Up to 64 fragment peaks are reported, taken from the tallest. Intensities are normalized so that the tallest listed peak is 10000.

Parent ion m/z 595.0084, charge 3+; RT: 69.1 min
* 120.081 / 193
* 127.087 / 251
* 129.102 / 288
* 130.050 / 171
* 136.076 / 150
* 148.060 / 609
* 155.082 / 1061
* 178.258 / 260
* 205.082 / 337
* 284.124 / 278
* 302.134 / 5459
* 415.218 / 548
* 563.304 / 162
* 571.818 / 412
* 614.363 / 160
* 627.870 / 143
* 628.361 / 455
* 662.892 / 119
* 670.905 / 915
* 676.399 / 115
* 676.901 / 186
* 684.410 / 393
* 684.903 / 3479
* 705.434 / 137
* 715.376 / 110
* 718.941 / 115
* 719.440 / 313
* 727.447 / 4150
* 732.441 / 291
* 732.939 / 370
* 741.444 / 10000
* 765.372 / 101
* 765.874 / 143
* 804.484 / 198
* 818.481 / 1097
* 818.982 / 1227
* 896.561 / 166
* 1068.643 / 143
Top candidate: TSREIQTAVRLLLPGE, probability 99%
Chemical formula: C77H135N23O25
Matched intensity: 77%
Order not shown by the fragments: T1-Q6, T7-A8, V9-R10
Fragment matches: 148.06 y1+; 205.08 y2+; 302.13 y3+; 415.22 y4+; 896.56 y8+; 1068.64 y10+; 715.38 b6+; 571.82 b10++; 628.36 b11++; 684.90 b12++; 741.44 b13++; 818.48 b15++; 130.05 y1-H2O+; 284.12 y3-H2O+; 563.30 b10-NH3++; 732.44 b13-H2O++; 127.09 PG-CO internal; 155.08 PG internal; 732.94 b13-H2O++ 13C; 818.98 b15++ 13C

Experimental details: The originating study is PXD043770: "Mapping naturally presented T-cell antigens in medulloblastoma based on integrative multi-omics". The sample was prepared from Homo sapiens. Sample conditions: material: brain tumor tissue; clinical group: medulloblastoma; extract: HLA class II immunoprecipitation (Tü39 and L243). No protease was added before measurement. Mass spectrometer Orbitrap Fusion Lumos, fragmentation HCD.